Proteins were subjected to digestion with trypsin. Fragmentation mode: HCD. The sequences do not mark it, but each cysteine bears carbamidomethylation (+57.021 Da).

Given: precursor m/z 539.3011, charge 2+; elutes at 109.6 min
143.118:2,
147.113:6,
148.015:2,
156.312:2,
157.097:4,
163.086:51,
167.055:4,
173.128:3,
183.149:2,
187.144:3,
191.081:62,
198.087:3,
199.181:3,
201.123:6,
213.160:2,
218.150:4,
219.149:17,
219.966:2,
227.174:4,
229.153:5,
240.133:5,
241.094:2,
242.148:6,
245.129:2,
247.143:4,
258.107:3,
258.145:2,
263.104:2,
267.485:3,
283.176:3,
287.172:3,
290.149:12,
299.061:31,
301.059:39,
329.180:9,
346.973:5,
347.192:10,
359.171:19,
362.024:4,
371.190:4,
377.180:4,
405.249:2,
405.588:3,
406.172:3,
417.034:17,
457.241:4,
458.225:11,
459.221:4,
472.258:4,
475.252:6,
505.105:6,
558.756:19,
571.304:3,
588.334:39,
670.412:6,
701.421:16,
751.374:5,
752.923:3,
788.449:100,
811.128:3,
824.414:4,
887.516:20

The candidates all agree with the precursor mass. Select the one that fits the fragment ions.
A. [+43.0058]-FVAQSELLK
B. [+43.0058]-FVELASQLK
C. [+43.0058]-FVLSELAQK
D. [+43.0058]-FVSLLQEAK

D - [+43.0058]-FVSLLQEAK. Number of matched b and y ions: 5 for A, 5 for B, 6 for C and 11 for D.

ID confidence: secure
Fragment matches: y1 = 147.113, a1 = 163.086, b1 = 191.081, internal LL-CO = 199.181, y2-NH3 = 201.123, y2 = 218.150, internal LL = 227.174, internal LQ = 242.148, internal QE = 258.107, b2 = 290.149, y3-H2O = 329.180, y3 = 347.192, b3-H2O = 359.171, internal LQE = 371.190, b3 = 377.180, y4-H2O = 457.241, y4-NH3 = 458.225, b4-H2O = 472.258, y4 = 475.252, y5-NH3 = 571.304, y5 = 588.334, y6 = 701.421, y7 = 788.449, y8 = 887.516